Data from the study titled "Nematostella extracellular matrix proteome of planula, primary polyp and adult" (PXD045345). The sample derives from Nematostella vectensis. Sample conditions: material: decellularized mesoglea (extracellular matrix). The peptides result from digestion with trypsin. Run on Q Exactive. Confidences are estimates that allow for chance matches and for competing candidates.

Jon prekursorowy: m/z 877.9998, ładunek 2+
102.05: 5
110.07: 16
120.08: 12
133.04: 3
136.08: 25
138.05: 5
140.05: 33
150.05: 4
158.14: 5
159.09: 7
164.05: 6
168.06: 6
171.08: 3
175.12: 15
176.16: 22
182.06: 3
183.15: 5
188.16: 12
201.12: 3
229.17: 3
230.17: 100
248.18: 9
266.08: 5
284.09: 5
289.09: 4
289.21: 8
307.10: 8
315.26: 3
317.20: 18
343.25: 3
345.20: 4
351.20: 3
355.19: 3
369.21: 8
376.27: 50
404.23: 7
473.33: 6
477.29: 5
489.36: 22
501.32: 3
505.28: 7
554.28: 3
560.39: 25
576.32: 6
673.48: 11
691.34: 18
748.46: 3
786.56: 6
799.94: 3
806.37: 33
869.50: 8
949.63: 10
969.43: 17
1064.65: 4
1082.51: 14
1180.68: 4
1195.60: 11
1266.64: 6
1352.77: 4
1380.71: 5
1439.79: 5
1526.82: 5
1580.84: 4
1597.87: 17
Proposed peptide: [TMT6plex]-SSTADDYLLALK[TMT6plex]
ID confidence: almost certain, 99%
PTMs: a TMT 6/10/11-plex tag on the N-terminus and a TMT 6/10/11-plex tag on K12
Elemental formula: C73[13C]8H133N15[15N]2O25
Share of listed intensity explained: 58%
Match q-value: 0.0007
Observed mass: 1753.985 Da
Residues whose order the peaks leave open: none
Peak identities: 136.08 Imm-Y, 230.17 whole tag, 289.21 a1, 317.20 b1, 376.27 y1, 404.23 b2, 477.29 a3, 489.36 y2, 505.28 b3, 560.39 y3, 576.32 b4, 673.48 y4, 691.34 b5, 786.56 y5, 806.37 b6, 949.63 y6, 969.43 b7, 1064.65 y7, 1082.51 b8, 1195.60 b9, 1266.64 b10